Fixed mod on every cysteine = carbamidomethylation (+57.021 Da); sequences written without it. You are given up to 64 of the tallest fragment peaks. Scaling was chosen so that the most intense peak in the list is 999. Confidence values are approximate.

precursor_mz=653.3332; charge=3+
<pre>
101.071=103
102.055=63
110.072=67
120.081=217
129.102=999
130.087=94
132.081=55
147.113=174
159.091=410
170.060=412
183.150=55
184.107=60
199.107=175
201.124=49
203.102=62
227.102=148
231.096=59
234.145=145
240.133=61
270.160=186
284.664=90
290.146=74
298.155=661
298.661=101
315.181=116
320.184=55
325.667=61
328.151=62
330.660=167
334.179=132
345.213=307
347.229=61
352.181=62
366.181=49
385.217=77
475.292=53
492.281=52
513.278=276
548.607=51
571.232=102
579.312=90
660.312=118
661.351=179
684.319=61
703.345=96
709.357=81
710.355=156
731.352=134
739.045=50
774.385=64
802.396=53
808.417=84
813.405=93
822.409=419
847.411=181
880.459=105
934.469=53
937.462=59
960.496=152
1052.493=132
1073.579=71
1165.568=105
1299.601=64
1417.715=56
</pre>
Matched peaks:
- 147.113: y1
- 345.213: y3
- 492.281: y4
- 579.312: y5
- 710.355: y6
- 847.411: y7
- 960.496: y8
- 1073.579: y9
- 1417.715: y12
- 709.357: y12^2
- 822.409: y14^2
- 548.607: y14^3
- 315.181: b2
- 129.102: y1-H2O
- 130.087: y1-NH3
- 813.405: y14-H2O^2
- 298.155: b2-NH3
- 328.151: int(PET)
- 571.232: int(PETNE)
- 684.319: int(PETNEI)
- 102.055: immonium E
- 110.072: immonium H
- 120.081: immonium F
- 159.091: immonium W
Peptide candidates:
1. WKPETNEILHMSFPTK (prob. 0.99)
PTMs: none
Error: +0.5 ppm
Share of listed intensity explained: 53%
Cleavages seen: 10 of 15
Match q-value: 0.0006
Measured neutral mass: 1956.978 Da
Residues the ladder does not order: W1-K2, P3-E4, T5-E7, P14-T15

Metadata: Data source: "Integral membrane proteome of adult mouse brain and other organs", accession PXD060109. The sample analysed here came from Mus musculus. Conditions of this sample: genotype: wild type; material: skeletal muscle; extract: integral membrane fraction (carbonate-extracted); time: adult. Digestion protease: trypsin.